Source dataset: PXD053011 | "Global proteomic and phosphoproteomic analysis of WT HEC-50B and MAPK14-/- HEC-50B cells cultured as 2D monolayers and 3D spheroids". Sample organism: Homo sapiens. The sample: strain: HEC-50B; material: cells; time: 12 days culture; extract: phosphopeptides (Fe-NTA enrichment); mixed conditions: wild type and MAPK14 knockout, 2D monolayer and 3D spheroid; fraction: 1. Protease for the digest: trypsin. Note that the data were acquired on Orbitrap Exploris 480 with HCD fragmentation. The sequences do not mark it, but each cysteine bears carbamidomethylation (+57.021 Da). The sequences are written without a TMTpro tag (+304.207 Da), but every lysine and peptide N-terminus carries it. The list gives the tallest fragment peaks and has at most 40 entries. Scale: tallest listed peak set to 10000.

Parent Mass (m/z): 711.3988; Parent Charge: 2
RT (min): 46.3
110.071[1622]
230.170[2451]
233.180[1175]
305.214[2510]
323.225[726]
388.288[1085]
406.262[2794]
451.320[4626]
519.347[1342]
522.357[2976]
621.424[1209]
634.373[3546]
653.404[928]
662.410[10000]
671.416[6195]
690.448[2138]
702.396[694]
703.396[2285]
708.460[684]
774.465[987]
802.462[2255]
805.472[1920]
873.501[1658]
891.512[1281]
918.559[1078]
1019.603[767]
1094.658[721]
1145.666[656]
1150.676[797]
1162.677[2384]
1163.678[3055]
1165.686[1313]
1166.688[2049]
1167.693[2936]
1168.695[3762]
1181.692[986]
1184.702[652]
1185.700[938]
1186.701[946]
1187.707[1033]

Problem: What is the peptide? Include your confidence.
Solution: TLDS[Phospho]VAK
Conf.: 0.99

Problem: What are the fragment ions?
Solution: tag ion 305.21, b1 406.26, y1 451.32, b2 519.35, y2 522.36, y3 621.42, b3 634.37, precursor-H3PO4²⁺ 662.41, y4-H3PO4 690.45, precursor-H2O²⁺ 702.40, b4-H3PO4 703.40, b5-H3PO4 802.46, y5-H3PO4 805.47, b6-H3PO4 873.50, y6-H3PO4 918.56

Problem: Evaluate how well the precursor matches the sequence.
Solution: The computed m/z is 711.3985; the error is therefore +0.5 ppm.